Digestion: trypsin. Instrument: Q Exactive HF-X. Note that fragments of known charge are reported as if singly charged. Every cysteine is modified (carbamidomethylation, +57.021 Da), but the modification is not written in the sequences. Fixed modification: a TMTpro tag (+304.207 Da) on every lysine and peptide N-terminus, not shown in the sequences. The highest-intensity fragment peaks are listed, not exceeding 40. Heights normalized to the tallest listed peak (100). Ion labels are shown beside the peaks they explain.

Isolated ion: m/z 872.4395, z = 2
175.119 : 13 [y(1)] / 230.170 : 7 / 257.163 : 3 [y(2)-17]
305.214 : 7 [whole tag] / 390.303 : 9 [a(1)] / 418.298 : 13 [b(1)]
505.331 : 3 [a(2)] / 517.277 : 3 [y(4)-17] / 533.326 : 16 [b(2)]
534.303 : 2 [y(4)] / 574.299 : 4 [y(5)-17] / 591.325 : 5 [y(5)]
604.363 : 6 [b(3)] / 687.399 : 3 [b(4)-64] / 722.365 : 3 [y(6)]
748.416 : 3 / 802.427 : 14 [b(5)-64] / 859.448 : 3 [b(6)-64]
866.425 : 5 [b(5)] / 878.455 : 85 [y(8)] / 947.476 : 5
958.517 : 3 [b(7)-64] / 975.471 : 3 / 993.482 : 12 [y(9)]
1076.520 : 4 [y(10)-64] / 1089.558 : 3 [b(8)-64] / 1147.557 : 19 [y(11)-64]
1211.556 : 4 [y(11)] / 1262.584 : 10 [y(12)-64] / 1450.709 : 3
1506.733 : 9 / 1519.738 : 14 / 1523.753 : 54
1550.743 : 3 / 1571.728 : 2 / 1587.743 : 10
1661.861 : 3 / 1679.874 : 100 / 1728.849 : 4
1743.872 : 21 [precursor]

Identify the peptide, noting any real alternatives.
  IDAM(+15.99)N(+0.98)GVMGPYVR	99%

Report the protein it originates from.
Phosphoglucomutase-like protein 5 (PGM5, A0A9F2WHC1), residues 227 to 239.

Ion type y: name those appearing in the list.
y1, y4, y5, y6, y8, y9 and y11.

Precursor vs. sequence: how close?
Referenced to the computed m/z of 872.4401, the error is -0.7 ppm.

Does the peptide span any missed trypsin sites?
It has none.